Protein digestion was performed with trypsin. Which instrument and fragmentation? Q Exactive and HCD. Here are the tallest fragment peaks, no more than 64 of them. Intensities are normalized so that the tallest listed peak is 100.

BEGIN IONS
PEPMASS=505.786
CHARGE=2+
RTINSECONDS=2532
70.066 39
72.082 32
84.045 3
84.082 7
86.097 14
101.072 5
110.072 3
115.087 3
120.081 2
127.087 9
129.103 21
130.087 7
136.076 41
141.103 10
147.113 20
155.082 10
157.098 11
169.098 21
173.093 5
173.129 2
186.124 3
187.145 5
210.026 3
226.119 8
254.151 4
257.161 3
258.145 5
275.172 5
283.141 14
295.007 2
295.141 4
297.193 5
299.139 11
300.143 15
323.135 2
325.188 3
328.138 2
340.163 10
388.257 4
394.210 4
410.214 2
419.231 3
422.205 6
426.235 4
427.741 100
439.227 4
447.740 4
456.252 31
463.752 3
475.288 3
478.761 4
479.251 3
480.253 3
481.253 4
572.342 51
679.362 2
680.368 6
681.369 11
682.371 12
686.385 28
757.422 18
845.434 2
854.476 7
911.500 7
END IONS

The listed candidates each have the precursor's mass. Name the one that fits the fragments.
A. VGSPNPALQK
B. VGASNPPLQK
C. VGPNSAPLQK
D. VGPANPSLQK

D - VGPANPSLQK. The counts of b and y ions that match are 8 for A, 8 for B, 10 for C and 15 for D.

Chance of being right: 99%
Peak labels: 70.066 immonium P, 72.082 immonium V, 84.045 immonium Q-NH3, 84.082 immonium K-NH3, 86.097 immonium L/I, 101.072 immonium Q, 127.087 int GP-CO, 129.103 a2, 130.087 y1-NH3, 141.103 int PA-CO, 147.113 y1, 155.082 int GP, 157.098 b2, 169.098 int PA, 226.119 int GPA, 254.151 b3, 257.161 y2-H2O, 258.145 y2-NH3, 275.172 y2, 283.141 int PAN, 297.193 a4, 325.188 b4, 340.163 int GPAN, 388.257 y3, 419.231 y8-NH3(2+), 422.205 b5-NH3, 426.235 int PSLQ, 427.741 y8(2+), 439.227 b5, 447.740 y9-NH3(2+), 456.252 y9(2+), 475.288 y4, 572.342 y5, 686.385 y6, 757.422 y7, 854.476 y8, 911.500 y9